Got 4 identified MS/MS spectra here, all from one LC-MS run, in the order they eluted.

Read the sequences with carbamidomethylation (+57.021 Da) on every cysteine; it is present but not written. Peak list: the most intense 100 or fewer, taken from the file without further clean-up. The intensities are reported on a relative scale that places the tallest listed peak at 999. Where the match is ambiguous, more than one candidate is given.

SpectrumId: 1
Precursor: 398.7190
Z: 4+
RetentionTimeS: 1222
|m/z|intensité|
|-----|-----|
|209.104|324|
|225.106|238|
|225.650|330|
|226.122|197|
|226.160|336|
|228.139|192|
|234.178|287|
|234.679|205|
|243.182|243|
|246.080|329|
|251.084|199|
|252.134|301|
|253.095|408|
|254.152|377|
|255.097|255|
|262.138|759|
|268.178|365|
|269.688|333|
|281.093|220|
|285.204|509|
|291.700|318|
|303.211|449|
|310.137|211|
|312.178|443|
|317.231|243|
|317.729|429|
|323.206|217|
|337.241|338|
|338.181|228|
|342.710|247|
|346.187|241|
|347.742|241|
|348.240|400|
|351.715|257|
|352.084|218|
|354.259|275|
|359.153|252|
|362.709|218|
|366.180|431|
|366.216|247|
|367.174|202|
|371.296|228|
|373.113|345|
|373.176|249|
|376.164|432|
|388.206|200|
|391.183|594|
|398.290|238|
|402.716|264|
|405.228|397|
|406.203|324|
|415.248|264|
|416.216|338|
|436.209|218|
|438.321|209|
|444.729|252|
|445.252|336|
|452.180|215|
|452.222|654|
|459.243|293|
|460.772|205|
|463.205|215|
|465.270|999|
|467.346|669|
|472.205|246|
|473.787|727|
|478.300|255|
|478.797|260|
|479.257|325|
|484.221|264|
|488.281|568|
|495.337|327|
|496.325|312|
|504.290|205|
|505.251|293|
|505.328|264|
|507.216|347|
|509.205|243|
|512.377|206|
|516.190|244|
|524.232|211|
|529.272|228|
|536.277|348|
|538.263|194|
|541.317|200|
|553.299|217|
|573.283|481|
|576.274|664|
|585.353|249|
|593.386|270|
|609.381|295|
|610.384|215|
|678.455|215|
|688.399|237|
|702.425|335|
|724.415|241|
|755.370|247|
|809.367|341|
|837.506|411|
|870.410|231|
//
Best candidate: RKPLNIDHLNEDK [good, 90%]
Calculated monoisotopic mass: 1590.8478 Da | Error: -0.6 ppm | Matched intensity: 17% | Neutral mass: 1590.847 Da
Annotated peaks:
| m/z | ion |
|---|---|
| 262.138 | y2 |
| 391.183 | y3 |
| 755.370 | y6 |
| 870.410 | y7 |
| 479.257 | y12^3 |
| 285.204 | b2 |
| 495.337 | b4 |
| 609.381 | b5 |
| 837.506 | b7 |
| 373.176 | y3-18 |
| 268.178 | b2-17 |
| 354.259 | a3 |
| 467.346 | a4 |
| 610.384 | b5 M+1 |

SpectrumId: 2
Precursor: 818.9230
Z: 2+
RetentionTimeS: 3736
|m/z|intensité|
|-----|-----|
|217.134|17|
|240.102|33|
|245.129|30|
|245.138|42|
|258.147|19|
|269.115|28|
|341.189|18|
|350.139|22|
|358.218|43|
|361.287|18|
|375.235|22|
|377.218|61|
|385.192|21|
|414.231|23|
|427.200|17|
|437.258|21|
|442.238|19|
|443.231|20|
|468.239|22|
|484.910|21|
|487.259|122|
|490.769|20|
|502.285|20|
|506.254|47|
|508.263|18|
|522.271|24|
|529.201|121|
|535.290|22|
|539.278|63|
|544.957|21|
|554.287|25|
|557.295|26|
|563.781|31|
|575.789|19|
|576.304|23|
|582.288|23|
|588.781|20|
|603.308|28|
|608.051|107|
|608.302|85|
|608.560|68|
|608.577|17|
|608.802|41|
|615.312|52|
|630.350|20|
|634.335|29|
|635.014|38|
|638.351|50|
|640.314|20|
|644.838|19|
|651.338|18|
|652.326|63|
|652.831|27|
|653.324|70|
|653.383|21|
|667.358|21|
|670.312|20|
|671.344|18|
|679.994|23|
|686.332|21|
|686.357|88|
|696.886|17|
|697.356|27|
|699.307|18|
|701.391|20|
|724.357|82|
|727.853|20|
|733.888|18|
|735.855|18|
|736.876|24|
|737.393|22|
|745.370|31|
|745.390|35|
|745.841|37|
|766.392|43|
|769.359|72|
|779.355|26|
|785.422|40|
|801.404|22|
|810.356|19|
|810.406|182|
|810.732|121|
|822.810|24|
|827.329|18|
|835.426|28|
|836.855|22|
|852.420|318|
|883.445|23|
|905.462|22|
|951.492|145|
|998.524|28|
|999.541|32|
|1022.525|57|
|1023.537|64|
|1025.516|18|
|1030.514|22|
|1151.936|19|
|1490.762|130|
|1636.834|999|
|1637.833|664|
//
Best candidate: FPLEQAVQAFETTR [firm, 99%]
Calculated monoisotopic mass: 1635.8257 Da | Error: +3.5 ppm | Matched intensity: 58% | Neutral mass: 1635.831 Da
Annotated peaks:
| m/z | ion |
|---|---|
| 377.218 | y3 |
| 506.254 | y4 |
| 653.324 | y5 |
| 724.357 | y6 |
| 852.420 | y7 |
| 951.492 | y8 |
| 1022.525 | y9 |
| 575.789 | y10^2 |
| 640.314 | y11^2 |
| 745.390 | y13^2 |
| 245.129 | b2 |
| 358.218 | b3 |
| 487.259 | b4 |
| 615.312 | b5 |
| 686.357 | b6 |
| 785.422 | b7 |
| 736.876 | y13-17^2 |
| 217.134 | a2 |
| 810.406 | p-17^2 |
| 1636.834 | p |
| 539.278 | internal-PLEQA |
| 638.351 | internal-PLEQAV |
| 1023.537 | y9 M+1 |
| 1637.833 | p M+1 |

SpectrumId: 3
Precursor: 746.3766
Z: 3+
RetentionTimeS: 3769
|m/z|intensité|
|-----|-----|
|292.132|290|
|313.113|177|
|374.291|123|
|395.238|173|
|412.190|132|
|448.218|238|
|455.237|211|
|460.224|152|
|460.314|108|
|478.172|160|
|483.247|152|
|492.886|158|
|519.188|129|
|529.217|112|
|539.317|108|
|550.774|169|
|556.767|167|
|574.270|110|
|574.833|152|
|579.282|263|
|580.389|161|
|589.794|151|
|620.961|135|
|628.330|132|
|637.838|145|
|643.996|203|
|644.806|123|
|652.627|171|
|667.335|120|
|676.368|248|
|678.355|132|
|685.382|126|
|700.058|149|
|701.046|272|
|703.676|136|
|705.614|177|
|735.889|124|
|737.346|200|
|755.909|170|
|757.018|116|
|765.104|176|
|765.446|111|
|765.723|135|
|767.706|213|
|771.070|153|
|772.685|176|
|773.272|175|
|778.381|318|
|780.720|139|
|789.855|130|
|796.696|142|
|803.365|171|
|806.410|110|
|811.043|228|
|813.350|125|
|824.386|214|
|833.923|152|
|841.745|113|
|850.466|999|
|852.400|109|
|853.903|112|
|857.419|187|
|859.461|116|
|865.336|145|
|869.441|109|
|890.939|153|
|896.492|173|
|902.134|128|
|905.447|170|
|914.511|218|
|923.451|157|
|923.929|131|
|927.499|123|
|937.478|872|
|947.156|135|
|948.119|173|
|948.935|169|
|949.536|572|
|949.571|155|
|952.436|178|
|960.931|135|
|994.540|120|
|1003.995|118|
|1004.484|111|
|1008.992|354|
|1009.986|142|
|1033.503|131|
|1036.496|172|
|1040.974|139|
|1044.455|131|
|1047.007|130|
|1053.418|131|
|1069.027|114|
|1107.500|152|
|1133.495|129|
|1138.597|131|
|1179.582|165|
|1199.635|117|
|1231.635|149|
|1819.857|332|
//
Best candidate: VGSHITGGDIYGMVFENSLIK [good, 90%]
Calculated monoisotopic mass: 2236.1198 Da | Error: -5.3 ppm | Matched intensity: 20% | Neutral mass: 2236.108 Da
Annotated peaks:
| m/z | ion |
|---|---|
| 460.314 | y4 |
| 850.466 | y7 |
| 949.536 | y8 |
| 824.386 | b9 |
| 937.478 | b10 |
| 550.774 | b11^2 |
| 579.282 | b12^2 |
| 644.806 | b13^2 |
| 685.382 | y6-18 |
| 923.929 | b18-18^2 |

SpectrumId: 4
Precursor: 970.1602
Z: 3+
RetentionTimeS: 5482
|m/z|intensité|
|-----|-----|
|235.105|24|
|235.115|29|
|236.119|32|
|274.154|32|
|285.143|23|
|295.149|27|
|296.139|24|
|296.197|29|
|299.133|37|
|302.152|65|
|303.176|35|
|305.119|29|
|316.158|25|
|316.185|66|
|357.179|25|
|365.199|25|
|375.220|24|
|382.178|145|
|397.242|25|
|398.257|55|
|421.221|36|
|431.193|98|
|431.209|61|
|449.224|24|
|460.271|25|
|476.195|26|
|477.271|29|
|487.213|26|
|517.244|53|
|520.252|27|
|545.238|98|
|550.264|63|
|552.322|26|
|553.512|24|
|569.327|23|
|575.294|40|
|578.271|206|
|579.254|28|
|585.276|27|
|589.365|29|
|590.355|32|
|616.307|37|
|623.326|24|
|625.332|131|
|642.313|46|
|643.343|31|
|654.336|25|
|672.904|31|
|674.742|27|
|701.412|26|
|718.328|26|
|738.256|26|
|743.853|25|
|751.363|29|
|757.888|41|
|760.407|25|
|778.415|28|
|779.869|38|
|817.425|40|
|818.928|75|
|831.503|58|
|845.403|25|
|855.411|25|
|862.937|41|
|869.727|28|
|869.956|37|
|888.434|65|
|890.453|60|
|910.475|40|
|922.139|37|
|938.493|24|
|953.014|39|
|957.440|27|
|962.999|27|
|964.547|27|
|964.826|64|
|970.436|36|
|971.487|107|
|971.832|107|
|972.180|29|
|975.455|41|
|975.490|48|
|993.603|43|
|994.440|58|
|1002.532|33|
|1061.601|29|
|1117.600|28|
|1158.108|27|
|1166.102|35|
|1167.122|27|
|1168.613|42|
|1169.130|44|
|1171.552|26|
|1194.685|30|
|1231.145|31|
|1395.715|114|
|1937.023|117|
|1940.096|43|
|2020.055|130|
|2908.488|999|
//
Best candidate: FPGFEPLTPWILDLLGHSAVMNNPSR [good, 90%]
Calculated monoisotopic mass: 2907.4742 Da | Error: -5.3 ppm | Matched intensity: 37% | Neutral mass: 2907.459 Da
Annotated peaks:
| m/z | ion |
|---|---|
| 718.328 | y6 |
| 888.434 | y8 |
| 975.455 | y9 |
| 585.276 | y11^2 |
| 1395.715 | y13 |
| 2020.055 | y18 |
| 1117.600 | y20^2 |
| 1166.102 | y21^2 |
| 302.152 | b3 |
| 449.224 | b4 |
| 578.271 | b5 |
| 285.143 | y5-18^2 |
| 957.440 | y9-18 |
| 431.209 | b4-18 |
| 274.154 | a3 |
| 421.221 | a4 |
| 550.264 | a5 |
| 2908.488 | p |

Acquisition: The digest was prepared with trypsin. Instrument | timsTOF Pro.